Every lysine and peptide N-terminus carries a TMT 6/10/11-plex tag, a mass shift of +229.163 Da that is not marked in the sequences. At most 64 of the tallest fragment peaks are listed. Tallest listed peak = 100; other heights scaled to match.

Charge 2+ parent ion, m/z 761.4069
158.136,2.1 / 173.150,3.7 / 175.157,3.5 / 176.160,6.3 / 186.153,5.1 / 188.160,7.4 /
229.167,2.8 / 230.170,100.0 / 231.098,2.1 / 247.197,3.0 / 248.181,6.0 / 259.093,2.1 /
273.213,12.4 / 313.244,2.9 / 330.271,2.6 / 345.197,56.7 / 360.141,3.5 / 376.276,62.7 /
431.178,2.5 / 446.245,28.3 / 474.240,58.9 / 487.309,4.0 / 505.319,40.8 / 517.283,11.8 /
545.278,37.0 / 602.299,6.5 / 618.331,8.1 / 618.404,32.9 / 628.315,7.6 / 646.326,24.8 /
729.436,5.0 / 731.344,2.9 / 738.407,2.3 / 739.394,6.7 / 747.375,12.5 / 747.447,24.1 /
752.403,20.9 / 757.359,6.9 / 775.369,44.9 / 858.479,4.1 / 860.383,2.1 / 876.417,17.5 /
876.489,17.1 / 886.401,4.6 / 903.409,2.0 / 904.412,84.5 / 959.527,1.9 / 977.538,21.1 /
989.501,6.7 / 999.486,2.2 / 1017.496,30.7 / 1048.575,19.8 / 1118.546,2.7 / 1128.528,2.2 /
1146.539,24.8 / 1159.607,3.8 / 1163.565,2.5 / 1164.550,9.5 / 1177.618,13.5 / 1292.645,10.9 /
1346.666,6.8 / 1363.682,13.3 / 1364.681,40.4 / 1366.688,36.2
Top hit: DEATEEIEK
P(correct): 99%
Mods: only the fixed ones | Molecular formula: C59[13C]8H110N12[15N]2O25 | Precursor error: +1.1 ppm | Cleavages seen: 8 of 8 | Protein match: V-type proton ATPase subunit G (Vha13, Q9XZH6) | Position in protein: 38-46 | Protein's organism: Drosophila melanogaster | Residues whose order the peaks leave open: none
Assigned peaks:
mz,ion
230.170,tag ion
231.098,internal-TE
259.093,internal-EE
345.197,b1
360.141,internal-TEE
376.276,y1
431.178,internal-EATE
446.245,a2
474.240,b2
487.309,y2-H2O
505.319,y2
517.283,a3
545.278,b3
618.331,a4
618.404,y3
628.315,b4-H2O
646.326,b4
729.436,y4-H2O
747.375,a5
747.447,y4
752.403,parent-H2O++
757.359,b5-H2O
775.369,b5
858.479,y5-H2O
876.417,a6
876.489,y5
886.401,b6-H2O
904.412,b6
959.527,y6-H2O
977.538,y6
989.501,a7
999.486,b7-H2O
1017.496,b7
1048.575,y7
1118.546,a8
1128.528,b8-H2O
1146.539,b8
1159.607,y8-H2O
1177.618,y8

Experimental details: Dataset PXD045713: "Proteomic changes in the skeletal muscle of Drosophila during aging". Species sampled: Drosophila melanogaster. Protein digestion was performed with trypsin. The peptide ions were fragmented by HCD; the mass spectrometer was Orbitrap Fusion.